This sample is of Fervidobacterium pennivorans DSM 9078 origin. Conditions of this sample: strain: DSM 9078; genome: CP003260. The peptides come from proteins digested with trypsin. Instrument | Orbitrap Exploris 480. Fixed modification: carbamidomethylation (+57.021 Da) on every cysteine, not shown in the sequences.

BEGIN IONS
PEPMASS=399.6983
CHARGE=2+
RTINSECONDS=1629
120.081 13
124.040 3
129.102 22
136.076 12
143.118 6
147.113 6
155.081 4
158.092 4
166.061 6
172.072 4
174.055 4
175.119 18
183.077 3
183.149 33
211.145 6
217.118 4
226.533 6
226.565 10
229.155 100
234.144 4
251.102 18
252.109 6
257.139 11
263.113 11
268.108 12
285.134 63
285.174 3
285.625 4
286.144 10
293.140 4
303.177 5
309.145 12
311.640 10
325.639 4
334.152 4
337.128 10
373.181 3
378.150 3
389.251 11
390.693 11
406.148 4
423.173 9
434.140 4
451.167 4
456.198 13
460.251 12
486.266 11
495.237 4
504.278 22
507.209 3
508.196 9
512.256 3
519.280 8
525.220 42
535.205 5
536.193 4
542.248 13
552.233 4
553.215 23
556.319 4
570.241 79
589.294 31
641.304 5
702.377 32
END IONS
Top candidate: FHNGNPL, probability 0.80
Neutral mass: 797.382 Da
Assigned peaks:
- 120.081: immonium F
- 211.145: y_2-H2O
- 229.155: y_2
- 257.139: a_2
- 285.134: b_2
- 285.625: b_5(2+)
- 325.639: b_6-NH3(2+)
- 334.152: b_6(2+)
- 390.693: parent-H2O(2+)
- 423.173: int HNGN
- 456.198: b_4
- 542.248: a_5
- 552.233: b_5-H2O
- 553.215: b_5-NH3
- 570.241: b_5